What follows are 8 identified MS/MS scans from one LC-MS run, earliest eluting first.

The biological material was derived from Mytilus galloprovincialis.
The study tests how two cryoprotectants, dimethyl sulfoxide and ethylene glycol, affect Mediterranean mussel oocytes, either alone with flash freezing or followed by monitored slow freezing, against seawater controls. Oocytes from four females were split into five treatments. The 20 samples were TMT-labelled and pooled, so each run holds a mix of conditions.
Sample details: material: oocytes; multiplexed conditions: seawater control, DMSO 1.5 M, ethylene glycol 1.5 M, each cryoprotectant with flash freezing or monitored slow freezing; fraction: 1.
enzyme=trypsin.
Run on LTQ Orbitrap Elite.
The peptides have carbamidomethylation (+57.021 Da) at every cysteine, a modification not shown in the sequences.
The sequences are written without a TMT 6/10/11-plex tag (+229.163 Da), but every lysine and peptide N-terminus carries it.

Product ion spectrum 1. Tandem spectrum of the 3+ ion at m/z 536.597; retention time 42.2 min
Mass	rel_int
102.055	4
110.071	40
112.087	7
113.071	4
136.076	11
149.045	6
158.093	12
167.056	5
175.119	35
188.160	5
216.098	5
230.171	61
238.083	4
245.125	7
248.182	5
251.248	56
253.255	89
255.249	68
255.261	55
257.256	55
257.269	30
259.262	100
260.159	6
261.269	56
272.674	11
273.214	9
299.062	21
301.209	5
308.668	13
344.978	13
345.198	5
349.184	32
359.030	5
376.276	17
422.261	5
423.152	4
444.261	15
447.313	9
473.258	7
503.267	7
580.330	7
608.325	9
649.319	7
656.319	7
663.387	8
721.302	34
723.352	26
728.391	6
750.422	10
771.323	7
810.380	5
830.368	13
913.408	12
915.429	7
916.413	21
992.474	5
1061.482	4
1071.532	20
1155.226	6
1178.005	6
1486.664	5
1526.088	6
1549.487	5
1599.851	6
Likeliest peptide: DTCDHSSEAK (high)
Modified residues: only the fixed ones | Chemical formula: C59[13C]8H108N16[15N]2O25S | Intensity explained: 16% | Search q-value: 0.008
Explained peaks:
  376.276 y1 +K
  447.313 y2 +A
  663.387 y4 +SE
  750.422 y5 +S
  345.198 b1 +D
  721.302 b4 +TCD
  102.055 imm E
  110.071 imm H
  230.171 tag ion

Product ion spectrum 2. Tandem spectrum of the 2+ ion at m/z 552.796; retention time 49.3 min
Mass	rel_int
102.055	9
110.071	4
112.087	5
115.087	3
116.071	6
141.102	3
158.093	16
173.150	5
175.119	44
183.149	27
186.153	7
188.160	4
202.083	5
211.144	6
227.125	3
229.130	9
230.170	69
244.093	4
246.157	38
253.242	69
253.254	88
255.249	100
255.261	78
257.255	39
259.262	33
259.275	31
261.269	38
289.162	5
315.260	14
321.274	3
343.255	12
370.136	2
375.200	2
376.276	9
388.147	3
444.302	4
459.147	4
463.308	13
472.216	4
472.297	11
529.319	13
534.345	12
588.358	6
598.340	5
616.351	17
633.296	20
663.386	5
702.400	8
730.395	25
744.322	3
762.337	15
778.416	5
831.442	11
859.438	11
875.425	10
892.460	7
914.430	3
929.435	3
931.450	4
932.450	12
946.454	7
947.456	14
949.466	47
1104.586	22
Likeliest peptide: IEGSNEAR (very high)
Modified residues: only the fixed ones | Chemical formula: C42[13C]4H78N13[15N]O17 | Intensity explained: 35% | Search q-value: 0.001
Explained peaks:
  175.119 y1 +R
  246.157 y2 +A
  375.200 y3 +E
  633.296 y6 +GSN
  762.337 y7 +E
  343.255 b1 +I
  472.297 b2 +E
  529.319 b3 +G
  616.351 b4 +S
  730.395 b5 +N
  859.438 b6 +E
  158.093 y1-NH3
  229.130 y2-NH3
  472.216 y4-NH3
  744.322 y7-H2O
  598.340 b4-H2O
  315.260 a1
  444.302 a2
  588.358 a4
  702.400 a5
  831.442 a6
  1104.586 prec
  388.147 internal EGSN
  102.055 imm E
  112.087 imm R-NH3
  230.170 tag ion

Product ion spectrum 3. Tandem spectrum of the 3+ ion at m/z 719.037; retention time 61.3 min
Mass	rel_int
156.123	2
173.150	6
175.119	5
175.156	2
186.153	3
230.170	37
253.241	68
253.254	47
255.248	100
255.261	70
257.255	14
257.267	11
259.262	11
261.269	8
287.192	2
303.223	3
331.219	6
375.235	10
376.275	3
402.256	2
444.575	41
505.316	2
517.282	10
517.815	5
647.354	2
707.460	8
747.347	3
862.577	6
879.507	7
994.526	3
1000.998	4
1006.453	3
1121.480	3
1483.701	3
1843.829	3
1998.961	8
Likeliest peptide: TADGTSEDDGDKKE (high)
Modified residues: only the fixed ones | Chemical formula: C80[13C]12H150N19[15N]3O36 | Intensity explained: 15% | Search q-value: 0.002
Explained peaks:
  505.316 y2 +KE
  862.577 y3 +K
  517.815 y5++ +GD
  331.219 b1 +T
  402.256 b2 +A
  517.282 b3 +D
  1006.453 b8
  1121.480 b9 +D
  303.223 a1
  230.170 tag ion

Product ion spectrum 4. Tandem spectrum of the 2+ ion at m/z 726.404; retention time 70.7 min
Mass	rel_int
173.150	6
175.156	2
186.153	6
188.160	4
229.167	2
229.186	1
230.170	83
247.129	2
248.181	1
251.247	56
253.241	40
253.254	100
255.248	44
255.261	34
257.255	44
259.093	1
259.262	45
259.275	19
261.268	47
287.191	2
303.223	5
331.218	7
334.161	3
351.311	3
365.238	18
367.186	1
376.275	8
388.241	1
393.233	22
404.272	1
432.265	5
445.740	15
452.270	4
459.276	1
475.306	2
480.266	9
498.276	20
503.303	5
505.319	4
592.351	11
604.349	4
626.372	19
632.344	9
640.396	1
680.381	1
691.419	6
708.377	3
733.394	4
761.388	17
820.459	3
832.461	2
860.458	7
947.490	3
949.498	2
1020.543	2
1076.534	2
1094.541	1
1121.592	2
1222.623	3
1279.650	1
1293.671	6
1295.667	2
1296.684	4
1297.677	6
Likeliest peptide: TTAEEVSEK (high)
Modified residues: only the fixed ones | Chemical formula: C56[13C]8H108N12[15N]2O23 | Intensity explained: 25% | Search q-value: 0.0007
Explained peaks:
  376.275 y1 +K
  505.319 y2 +E
  592.351 y3 +S
  691.419 y4 +V
  820.459 y5 +E
  949.498 y6 +E
  1020.543 y7 +A
  1121.592 y8 +T
  331.218 b1 +T
  432.265 b2 +T
  503.303 b3 +A
  632.344 b4 +E
  761.388 b5 +E
  860.458 b6 +V
  947.490 b7 +S
  1076.534 b8 +E
  303.223 a1
  404.272 a2
  475.306 a3
  604.349 a4
  733.394 a5
  832.461 a6
  230.170 tag ion

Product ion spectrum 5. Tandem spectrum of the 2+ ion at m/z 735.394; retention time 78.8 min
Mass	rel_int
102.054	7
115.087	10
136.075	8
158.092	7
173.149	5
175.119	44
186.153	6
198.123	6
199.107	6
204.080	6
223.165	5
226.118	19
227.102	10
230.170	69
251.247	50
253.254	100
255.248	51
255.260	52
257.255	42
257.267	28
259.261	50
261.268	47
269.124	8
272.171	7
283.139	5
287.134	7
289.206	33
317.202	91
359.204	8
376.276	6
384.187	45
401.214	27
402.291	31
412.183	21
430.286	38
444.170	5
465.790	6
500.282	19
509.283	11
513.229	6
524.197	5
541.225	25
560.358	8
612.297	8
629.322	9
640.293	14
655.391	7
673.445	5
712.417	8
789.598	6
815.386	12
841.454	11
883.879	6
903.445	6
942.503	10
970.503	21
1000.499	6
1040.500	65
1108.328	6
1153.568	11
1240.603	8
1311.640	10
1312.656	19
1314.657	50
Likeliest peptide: SIPQGEEVPER (very high)
Modified residues: only the fixed ones | Chemical formula: C60[13C]4H105N16[15N]O22 | Intensity explained: 48% | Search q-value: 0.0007
Explained peaks:
  175.119 y1 +R
  401.214 y3 +PE
  500.282 y4 +V
  629.322 y5 +E
  815.386 y7 +GE
  1040.500 y9 +PQ
  317.202 b1 +S
  430.286 b2 +I
  655.391 b4 +PQ
  712.417 b5 +G
  841.454 b6 +E
  970.503 b7 +E
  158.092 y1-NH3
  287.134 y2-NH3
  384.187 y3-NH3
  612.297 y5-NH3
  289.206 a1
  402.291 a2
  942.503 a7
  283.139 internal PQG
  412.183 internal PQGE
  444.170 internal QGEE
  541.225 internal PQGEE
  640.293 internal PQGEEV
  102.054 imm E
  230.170 tag ion

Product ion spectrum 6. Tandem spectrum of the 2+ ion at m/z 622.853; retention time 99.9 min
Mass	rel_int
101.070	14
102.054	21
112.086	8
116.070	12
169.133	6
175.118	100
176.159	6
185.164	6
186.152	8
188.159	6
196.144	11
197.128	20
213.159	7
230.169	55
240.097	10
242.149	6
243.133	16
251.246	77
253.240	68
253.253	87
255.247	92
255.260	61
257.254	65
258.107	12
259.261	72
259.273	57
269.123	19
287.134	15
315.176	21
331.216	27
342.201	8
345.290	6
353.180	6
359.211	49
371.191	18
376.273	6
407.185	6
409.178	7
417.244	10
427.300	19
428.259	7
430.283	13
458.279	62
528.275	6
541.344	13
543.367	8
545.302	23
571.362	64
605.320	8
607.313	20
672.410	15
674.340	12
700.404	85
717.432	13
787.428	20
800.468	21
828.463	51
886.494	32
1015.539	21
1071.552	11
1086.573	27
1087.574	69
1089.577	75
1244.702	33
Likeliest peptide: EVLEQIER (very high)
Modified residues: only the fixed ones | Chemical formula: C51[13C]4H94N13[15N]O18 | Intensity explained: 42% | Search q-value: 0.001
Explained peaks:
  175.118 y1 +R
  417.244 y3 +IE
  545.302 y4 +Q
  674.340 y5 +E
  787.428 y6 +L
  886.494 y7 +V
  359.211 b1 +E
  458.279 b2 +V
  571.362 b3 +L
  700.404 b4 +E
  828.463 b5 +Q
  287.134 y2-NH3
  528.275 y4-NH3
  331.216 a1
  430.283 a2
  543.367 a3
  672.410 a4
  800.468 a5
  1244.702 prec
  342.201 internal VLE
  353.180 internal LEQ-H2O
  371.191 internal LEQ
  101.070 imm Q
  102.054 imm E
  112.086 imm R-NH3
  230.169 tag ion

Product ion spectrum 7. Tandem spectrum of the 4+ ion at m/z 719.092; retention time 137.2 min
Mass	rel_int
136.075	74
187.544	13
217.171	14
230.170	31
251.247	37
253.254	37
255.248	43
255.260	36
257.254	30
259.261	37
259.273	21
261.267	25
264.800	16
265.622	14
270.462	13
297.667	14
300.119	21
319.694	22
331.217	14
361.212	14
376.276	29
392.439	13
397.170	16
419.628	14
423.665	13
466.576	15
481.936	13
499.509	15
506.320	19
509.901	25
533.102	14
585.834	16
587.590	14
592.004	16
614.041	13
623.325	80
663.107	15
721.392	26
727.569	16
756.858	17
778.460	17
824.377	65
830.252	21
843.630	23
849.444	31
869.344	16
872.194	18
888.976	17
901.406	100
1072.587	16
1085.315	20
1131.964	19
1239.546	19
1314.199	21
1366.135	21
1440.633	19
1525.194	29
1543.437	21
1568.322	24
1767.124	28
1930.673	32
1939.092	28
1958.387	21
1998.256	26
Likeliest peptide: TYEYDYTTDVDTTVQGASEEK (high)
Modified residues: only the fixed ones | Chemical formula: C119[13C]8H191N25[15N]2O48 | Intensity explained: 24% | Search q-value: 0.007
Explained peaks:
  376.276 y1 +K
  721.392 y4 +SEE
  849.444 y6 +GA
  331.217 b1 +T
  623.325 b3 +YE
  901.406 b5 +YD
  136.075 imm Y
  230.170 tag ion

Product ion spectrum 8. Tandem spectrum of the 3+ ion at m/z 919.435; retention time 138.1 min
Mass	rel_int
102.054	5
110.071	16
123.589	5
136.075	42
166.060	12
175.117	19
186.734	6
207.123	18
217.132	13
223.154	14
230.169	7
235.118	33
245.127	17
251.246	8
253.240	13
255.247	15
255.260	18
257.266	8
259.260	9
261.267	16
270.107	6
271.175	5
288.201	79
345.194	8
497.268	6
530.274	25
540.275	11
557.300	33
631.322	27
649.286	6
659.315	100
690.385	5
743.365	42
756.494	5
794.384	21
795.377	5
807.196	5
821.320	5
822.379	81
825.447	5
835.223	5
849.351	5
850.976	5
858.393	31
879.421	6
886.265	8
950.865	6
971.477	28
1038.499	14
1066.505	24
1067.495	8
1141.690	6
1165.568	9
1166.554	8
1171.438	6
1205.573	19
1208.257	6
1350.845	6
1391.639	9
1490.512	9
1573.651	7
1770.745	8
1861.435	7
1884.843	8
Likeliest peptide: DGQEYPFVAEGEPHIDGEPGDLR (very high)
Modified residues: only the fixed ones | Chemical formula: C118[13C]4H179N30[15N]O42 | Intensity explained: 73% | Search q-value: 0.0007
Explained peaks:
  175.117 y1 +R
  288.201 y2 +L
  557.300 y5 +PGD
  743.365 y7 +GE
  858.393 y8 +D
  971.477 y9 +I
  1205.573 y11 +PH
  1391.639 y13 +GE
  345.194 b1 +D
  530.274 b3 +GQ
  659.315 b4 +E
  822.379 b5 +Y
  1066.505 b7 +PF
  1165.568 b8 +V
  271.175 y2-NH3
  540.275 y5-NH3
  631.322 a4
  794.384 a5
  1038.499 a7
  207.123 internal PH-CO
  217.132 internal PF-CO
  235.118 internal PH
  245.127 internal PF
  270.107 internal PGD
  649.286 internal PHIDGE
  102.054 imm E
  110.071 imm H
  136.075 imm Y
  230.169 tag ion